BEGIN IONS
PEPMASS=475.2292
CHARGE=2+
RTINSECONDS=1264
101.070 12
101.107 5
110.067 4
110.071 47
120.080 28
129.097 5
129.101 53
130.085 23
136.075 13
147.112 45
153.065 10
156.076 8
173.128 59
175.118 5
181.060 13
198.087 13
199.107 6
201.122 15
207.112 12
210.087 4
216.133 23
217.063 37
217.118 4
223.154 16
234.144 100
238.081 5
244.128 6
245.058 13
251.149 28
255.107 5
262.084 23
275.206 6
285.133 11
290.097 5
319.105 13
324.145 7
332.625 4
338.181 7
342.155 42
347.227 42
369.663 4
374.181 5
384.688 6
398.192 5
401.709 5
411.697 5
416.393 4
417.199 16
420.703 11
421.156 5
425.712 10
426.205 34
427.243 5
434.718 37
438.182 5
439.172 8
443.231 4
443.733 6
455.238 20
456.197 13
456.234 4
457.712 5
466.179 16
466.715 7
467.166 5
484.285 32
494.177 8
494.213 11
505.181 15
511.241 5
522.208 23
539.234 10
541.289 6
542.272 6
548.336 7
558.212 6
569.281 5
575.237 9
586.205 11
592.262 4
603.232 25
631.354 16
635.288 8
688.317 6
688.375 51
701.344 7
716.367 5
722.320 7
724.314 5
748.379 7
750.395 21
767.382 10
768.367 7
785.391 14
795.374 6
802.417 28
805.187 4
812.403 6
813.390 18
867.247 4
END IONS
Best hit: M[Oxidation]NGFHISK (prob. 99%)
Elemental formula: C41H64N12O12S | Theoretical neutral mass: 948.4487 Da | Precursor mass error: -5.1 ppm | Intensity explained: 51% | Bonds covered: 7 of 7 | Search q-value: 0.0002 | Neutral mass: 948.444 Da | Order not shown by the fragments: none
Assignments:
147.11  y1
234.14  y2
347.23  y3
484.29  y4
631.35  y5
688.38  y6
802.42  y7
401.71  y7^2
262.08  b2
319.11  b3
603.23  b5
129.10  y1-H2O
130.09  y1-NH3
216.13  y2-H2O
217.12  y2-NH3
785.39  y7-NH3
198.09  b2-CH4SO
245.06  b2-NH3
255.11  b3-CH4SO
539.23  b5-CH4SO
586.21  b5-NH3
575.24  a5
443.23  parent-CH4SO^2
466.72  parent-NH3^2
338.18  int HIS
342.16  int GFH
455.24  int GFHI
456.20  int NGFH
101.11  Imm-K
110.07  Imm-H
120.08  Imm-F

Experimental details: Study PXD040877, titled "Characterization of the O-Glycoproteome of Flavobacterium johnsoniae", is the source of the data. The specimen is from Flavobacterium johnsoniae UW101. The sample: strain: UW101; material: soluble fraction; extract: SDS-PAGE gel bands, trypsin digest. Proteolytic enzyme: trypsin. These spectra were measured on Orbitrap Fusion Lumos.